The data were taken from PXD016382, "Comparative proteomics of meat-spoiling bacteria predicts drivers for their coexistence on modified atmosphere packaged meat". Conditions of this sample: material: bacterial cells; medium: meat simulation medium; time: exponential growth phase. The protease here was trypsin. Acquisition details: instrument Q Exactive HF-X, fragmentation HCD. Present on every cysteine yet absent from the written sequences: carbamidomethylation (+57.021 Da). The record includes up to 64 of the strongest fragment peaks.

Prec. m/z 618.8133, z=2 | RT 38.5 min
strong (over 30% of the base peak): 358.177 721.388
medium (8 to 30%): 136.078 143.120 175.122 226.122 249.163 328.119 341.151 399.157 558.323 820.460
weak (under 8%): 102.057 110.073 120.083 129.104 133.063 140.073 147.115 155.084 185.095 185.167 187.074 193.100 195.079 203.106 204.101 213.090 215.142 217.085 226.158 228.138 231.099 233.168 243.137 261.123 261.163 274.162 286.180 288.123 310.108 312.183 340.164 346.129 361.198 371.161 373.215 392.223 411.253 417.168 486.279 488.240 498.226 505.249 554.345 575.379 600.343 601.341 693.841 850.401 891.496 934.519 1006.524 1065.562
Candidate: ETDAVYFVHR
Estimated probability: 99%
Modifications: none; Elemental formula: C56H81N15O17; Mass error: +15.0 ppm; Matched intensity: 37%; From protein: GntR family transcriptional regulator (gmuR, A0A1D2KFS1); Position in protein: 118-127; Organism: Brochothrix thermosphacta; Order taken from the database: E1-T2
Fragment ions:
102.06	a1
110.07	H immonium
120.08	F immonium
136.08	Y immonium
175.12	y1
203.11	a2
213.09	b2-H2O
231.10	b2
288.12	int(TDA)
312.18	y2
328.12	b3-H2O
346.13	b3
361.20	y5²⁺
399.16	b4-H2O
411.25	y3
417.17	b4
498.23	b5-H2O
558.32	y4
721.39	y5
820.46	y6
891.50	y7
1006.52	y8